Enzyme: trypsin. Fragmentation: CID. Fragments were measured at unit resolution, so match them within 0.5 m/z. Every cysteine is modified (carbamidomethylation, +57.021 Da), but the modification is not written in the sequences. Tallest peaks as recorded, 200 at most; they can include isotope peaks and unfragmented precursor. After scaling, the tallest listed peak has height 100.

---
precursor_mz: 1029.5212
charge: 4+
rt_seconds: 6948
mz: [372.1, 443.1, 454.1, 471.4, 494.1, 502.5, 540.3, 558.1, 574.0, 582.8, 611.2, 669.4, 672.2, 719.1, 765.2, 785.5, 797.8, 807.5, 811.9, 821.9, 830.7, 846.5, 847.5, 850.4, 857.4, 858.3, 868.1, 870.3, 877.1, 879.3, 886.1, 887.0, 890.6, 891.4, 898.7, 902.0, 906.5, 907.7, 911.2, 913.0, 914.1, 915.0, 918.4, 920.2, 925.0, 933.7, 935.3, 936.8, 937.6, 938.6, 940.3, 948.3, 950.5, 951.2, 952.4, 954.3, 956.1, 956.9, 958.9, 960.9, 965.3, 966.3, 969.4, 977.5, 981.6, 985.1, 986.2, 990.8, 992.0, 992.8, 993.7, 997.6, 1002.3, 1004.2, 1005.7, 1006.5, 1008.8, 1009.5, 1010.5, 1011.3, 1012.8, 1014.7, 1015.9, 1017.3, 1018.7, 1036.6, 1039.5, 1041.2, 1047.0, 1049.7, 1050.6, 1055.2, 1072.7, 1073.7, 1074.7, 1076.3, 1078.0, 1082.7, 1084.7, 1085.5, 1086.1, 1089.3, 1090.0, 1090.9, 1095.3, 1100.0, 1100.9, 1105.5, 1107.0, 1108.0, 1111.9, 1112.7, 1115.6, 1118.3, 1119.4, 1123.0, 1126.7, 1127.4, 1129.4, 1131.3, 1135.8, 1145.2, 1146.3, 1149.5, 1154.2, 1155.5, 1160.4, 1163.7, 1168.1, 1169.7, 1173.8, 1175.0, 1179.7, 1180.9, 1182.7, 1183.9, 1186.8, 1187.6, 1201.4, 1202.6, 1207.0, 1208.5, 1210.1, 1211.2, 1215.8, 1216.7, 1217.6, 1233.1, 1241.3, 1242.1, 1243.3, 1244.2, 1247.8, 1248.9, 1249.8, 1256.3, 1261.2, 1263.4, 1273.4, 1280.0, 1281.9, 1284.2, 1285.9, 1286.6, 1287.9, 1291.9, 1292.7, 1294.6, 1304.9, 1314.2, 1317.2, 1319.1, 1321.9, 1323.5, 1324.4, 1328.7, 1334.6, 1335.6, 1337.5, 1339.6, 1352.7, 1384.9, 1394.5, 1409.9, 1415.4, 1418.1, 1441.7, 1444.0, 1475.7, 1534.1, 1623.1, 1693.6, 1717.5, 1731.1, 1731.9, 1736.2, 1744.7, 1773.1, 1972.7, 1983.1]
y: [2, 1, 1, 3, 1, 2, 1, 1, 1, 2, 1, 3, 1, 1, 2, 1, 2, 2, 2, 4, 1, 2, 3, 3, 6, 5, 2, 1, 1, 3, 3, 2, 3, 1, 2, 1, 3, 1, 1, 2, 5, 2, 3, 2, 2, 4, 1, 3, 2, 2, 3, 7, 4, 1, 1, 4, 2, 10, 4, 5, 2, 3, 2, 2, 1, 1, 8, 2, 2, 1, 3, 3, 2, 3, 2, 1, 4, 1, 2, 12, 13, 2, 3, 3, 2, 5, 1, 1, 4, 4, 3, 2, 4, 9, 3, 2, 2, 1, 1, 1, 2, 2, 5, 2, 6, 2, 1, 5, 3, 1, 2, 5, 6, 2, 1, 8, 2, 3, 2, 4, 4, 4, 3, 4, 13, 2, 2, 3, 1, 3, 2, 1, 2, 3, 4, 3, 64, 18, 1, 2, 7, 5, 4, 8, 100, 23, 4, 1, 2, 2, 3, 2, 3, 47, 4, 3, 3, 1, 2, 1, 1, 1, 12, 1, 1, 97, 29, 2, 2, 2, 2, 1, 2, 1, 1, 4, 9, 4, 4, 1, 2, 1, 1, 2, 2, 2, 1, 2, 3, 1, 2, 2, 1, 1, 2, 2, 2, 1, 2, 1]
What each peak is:
- y21²⁺, 1154.2
- y32³⁺, 1186.8
- y33³⁺, 1215.8
- y34³⁺, 1248.9
- y36³⁺, 1334.6
- b4, 471.4
- b17²⁺, 986.2
- y19-H2O²⁺, 1012.8
- b9-H2O, 950.5
- y12 or y35-H2O³⁺, 1285.9
- y35³⁺ or y23²⁺, 1291.9
Possible sequences:
1. LEEVSPDVVSQVLHYLYTSEIALDEASVQDLFAAAHR 0.90
PTMs: none
Mass error: +0.5 ppm
Bonds covered: 6 of 36
Observed mass: 4114.056 Da
Residues the ladder does not order: P6-L16, T18-R37